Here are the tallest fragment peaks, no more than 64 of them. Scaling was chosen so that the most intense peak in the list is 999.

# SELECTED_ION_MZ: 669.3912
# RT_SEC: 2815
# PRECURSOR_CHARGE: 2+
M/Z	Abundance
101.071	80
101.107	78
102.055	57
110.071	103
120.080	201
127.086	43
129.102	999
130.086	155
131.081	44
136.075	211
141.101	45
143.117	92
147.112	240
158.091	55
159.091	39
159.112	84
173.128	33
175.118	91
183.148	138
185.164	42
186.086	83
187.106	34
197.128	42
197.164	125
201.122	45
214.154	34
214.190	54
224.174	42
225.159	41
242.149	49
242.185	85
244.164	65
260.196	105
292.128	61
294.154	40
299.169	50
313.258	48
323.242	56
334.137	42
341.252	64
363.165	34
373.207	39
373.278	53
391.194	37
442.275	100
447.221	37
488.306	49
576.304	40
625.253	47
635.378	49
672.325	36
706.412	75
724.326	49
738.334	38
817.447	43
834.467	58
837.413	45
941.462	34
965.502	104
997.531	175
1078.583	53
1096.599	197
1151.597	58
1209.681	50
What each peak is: immonium Q = 101.071, a(1) = 101.107, immonium F = 120.080, y(1)-H2O = 129.102, y(1)-NH3 = 130.086, immonium Y = 136.075, y(1) = 147.112, a(2) = 214.190, b(2)-H2O = 224.174, b(2)-NH3 = 225.159, b(2) = 242.185, y(2) = 260.196, YQ internal = 292.128, a(3) = 313.258, b(3)-H2O = 323.242, AFD internal = 334.137, b(3) = 341.252, YQA internal = 363.165, y(3) = 373.278, VYQ internal = 391.194, AFDI internal = 447.221, y(4) = 488.306, y(5) = 635.378, y(6) = 706.412, y(7)-NH3 = 817.447, y(7) = 834.467, b(8) = 965.502, y(8) = 997.531, b(9) = 1078.583, y(9) = 1096.599, y(10) = 1209.681
Shortlist:
1. KIVYQAFDIIK, 90%
Chemical formula: C65H104N14O16; Calculated monoisotopic mass: 1336.7755 Da; Precursor mass error: -5.7 ppm; Cleavages seen: 10 of 10; From protein: Small ribosomal subunit protein uS7c (rps7, A0T0K5); Protein positions: 41-51; Precursor neutral mass: 1336.768 Da; Order not shown by the fragments: none

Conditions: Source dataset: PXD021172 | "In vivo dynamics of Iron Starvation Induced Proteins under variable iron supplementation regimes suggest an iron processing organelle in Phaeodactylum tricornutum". The biological source of the sample is Phaeodactylum tricornutum. Sample conditions: material: cells. For digestion, trypsin was used. Source instrument: Q Exactive Plus.